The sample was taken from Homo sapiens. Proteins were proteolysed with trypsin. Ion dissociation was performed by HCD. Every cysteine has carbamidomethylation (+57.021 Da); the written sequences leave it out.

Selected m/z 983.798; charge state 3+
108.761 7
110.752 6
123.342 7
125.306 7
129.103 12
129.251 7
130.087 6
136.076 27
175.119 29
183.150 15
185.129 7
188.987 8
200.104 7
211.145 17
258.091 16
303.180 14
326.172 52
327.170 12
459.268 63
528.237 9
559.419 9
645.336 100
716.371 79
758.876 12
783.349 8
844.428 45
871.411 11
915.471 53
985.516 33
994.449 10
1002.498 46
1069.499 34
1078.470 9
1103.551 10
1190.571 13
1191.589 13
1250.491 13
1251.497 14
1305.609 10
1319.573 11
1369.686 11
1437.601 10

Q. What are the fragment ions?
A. y1 +R at 175.12, y2 +Q at 303.18, y4 +GV at 459.27, y6 +GE at 645.34, y7 +A at 716.37, y8 +Q at 844.43, y9 +A at 915.47, y10 +S at 1002.50, y11 +T at 1103.55, y12 +S at 1190.57, y13 +D at 1305.61, b2 +IA at 185.13, b10 at 1069.50, internal-PL-CO at 183.15, internal-AQ at 200.10, internal-PL at 211.15, internal-PC at 258.09, internal-DPL at 326.17, imm. Y at 136.08

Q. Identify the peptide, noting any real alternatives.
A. IAPCPSQDSLYSDPLDSTSAQAGEGVQR [almost certain]

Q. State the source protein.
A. Docking protein 1 (DOK1, Q99704), residues 305 to 332.